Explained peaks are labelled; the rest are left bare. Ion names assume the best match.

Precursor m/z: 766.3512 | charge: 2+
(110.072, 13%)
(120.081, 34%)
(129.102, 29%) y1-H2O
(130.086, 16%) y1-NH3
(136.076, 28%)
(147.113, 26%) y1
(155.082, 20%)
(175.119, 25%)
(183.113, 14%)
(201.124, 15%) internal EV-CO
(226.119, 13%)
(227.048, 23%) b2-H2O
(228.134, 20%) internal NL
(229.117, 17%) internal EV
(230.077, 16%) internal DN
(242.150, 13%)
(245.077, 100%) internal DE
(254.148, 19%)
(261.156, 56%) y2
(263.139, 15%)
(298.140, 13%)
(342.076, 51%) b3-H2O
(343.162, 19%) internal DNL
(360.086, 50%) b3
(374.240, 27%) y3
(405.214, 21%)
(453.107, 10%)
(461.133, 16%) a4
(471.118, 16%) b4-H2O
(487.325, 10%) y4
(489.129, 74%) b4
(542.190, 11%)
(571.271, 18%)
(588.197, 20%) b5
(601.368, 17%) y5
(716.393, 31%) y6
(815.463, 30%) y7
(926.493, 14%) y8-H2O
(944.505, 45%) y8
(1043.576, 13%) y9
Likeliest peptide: C[Pyro-carbamidomethyl]TDEVEVDNLLNK (moderate)

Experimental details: Organisms in this study: Spodoptera frugiperda and Trichoplusia ni. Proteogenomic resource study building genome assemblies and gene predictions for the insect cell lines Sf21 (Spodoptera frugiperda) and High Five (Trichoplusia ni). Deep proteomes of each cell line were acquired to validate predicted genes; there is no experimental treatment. Recorded for this sample: strain: Sf21; material: cells; extract: tryptic peptides, high pH reversed-phase prefractionated; method: MaxQuant Andromeda peak list, HCD FTMS. Enzyme used for proteolysis: trypsin. Peaks come from MaxQuant's processed lists, in which most multiply charged fragments are given as 1+.